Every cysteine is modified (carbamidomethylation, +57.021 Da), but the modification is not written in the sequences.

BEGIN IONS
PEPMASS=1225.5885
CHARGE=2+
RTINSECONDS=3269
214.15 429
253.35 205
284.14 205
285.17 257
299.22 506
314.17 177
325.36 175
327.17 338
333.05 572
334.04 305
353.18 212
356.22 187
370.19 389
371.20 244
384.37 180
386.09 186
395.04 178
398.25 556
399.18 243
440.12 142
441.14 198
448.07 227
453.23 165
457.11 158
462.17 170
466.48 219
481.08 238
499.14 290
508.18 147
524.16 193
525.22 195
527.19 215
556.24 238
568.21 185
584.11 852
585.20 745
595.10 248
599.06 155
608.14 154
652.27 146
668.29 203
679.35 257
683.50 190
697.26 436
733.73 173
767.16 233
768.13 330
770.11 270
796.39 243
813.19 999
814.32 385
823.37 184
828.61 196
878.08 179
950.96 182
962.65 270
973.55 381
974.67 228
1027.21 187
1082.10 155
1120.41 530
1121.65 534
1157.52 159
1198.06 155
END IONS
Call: GGVLAEGIVSGQYVFCPMHDWK (high)
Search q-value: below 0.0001
Protein: Assimilatory nitrite reductase [NAD(P)H] small subunit (nasE, P42436)
Residues the ladder does not order: G1-V3, S10-V14, P17-H19, W21-K22
Annotation: [(813.19, "y6"), (584.11, "b7"), (333.05, "y2"), (398.25, "b5"), (1120.41, "y8"), (299.22, "a4"), (697.26, "b8"), (214.15, "b3"), (370.19, "a5"), (814.32, "y6 13C"), (973.55, "y7"), (327.17, "b4"), (499.14, "a6"), (962.65, "y16++"), (679.35, "b8-H2O"), (796.39, "b9"), (556.24, "a7"), (974.67, "y7 13C"), (448.07, "y3"), (527.19, "b6"), (568.21, "y4-NH3")]

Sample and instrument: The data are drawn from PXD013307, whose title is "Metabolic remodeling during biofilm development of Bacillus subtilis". Taxonomy: Bacillus subtilis subsp. subtilis NCIB 3610 = ATCC 6051 = DSM 10. Sample conditions: strain: NCIB 3610; material: pellicle biofilm cells; time: 28 h. Enzyme used for proteolysis: trypsin. The data were collected using HCD fragmentation. MS2 resolution: low (0.5 m/z tolerance).